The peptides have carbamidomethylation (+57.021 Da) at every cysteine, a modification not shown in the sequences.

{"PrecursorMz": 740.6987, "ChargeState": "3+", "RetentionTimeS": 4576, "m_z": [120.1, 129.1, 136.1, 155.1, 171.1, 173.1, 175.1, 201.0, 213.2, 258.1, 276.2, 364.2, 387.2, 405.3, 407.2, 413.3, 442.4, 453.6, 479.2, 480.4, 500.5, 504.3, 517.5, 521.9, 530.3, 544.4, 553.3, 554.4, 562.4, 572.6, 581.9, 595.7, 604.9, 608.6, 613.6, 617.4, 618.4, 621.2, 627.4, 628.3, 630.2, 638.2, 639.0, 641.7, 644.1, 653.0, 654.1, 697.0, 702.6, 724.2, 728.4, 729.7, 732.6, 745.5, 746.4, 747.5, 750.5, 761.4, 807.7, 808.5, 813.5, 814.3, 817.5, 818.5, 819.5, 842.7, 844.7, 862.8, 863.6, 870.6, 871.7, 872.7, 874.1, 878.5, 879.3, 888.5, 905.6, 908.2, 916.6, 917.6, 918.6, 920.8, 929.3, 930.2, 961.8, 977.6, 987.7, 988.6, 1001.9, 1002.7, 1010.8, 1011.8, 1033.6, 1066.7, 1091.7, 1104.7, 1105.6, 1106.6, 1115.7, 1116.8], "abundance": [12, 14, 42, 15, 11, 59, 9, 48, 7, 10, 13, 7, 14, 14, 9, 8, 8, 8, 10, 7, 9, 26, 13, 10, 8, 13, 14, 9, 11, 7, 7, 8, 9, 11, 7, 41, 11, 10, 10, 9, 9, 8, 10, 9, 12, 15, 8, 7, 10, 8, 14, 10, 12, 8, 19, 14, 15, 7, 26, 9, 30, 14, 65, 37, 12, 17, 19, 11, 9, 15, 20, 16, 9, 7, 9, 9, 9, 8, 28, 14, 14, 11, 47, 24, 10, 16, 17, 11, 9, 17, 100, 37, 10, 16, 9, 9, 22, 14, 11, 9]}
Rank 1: AEYDQDRVQQAVAEIVEEK, very high
Modified residues: none | Elemental formula: C94H150N26O36 | Precursor error: +1.6 ppm | Bond coverage: 15 of 18 | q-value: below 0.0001 | Protein: Uncharacterized protein (TGME49_230940, S8F2W9) | Observed mass: 2219.074 Da
Matched peaks: 129.1 [y1-H2O], 136.1 [imm Y], 173.1 [a2], 201.0 [b2], 276.2 [y2], 364.2 [b3], 387.2 [y3-H2O], 405.3 [y3], 479.2 [b4], 504.3 [y4], 553.3 [b9++], 613.6 [y11-H2O++], 617.4 [y5], 618.4 [y5 iso1], 653.0 [b11++], 702.6 [b12++], 728.4 [y6-H2O], 746.4 [y6], 807.7 [y14++], 817.5 [y7], 818.5 [y7 iso1], 871.7 [y15++], 878.5 [b7], 916.6 [y8], 917.6 [y8 iso1], 929.3 [y16++], 977.6 [b8], 987.7 [y9], 988.6 [y9 iso1], 1010.8 [y17++], 1105.6 [b9], 1106.6 [b9 iso1], 1115.7 [y10], 1116.8 [y10 iso1]

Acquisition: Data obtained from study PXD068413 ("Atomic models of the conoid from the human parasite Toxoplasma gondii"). Derived from Toxoplasma gondii. Proteins were subjected to digestion with trypsin. Instrument | Orbitrap Eclipse. Fragment masses are of low resolution, good to about 0.5 m/z.